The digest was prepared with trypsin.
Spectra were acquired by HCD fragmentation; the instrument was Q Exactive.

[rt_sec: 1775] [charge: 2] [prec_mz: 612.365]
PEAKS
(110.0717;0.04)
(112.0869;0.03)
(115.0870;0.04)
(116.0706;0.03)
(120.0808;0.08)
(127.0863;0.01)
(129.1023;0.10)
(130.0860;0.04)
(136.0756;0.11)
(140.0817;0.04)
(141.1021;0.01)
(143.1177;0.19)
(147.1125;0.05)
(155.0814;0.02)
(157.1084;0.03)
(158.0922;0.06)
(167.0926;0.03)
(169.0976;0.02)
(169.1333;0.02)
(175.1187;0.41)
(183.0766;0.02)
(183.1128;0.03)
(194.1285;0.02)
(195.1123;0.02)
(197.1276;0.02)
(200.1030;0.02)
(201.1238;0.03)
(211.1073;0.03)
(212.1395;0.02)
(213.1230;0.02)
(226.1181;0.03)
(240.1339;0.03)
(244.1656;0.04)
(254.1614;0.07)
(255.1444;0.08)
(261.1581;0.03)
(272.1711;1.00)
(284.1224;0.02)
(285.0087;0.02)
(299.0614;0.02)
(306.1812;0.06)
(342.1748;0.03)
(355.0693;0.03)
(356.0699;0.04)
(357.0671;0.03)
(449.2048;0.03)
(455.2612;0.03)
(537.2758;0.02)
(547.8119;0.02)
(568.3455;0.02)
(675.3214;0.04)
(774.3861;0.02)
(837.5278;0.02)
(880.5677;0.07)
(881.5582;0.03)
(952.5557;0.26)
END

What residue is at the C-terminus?
That is arginine (R).

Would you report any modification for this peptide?
No, none.

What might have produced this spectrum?
AGAAAILIRDPR - near certain, 99%

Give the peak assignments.
Imm-R-NH3 112.09
y1-H2O 157.11
y1-NH3 158.09
y1 175.12
b3 200.10
y2-H2O 254.16
y2-NH3 255.14
y2 272.17
b5 342.17
b6 455.26
b7 568.35
b9 837.53
b10 952.56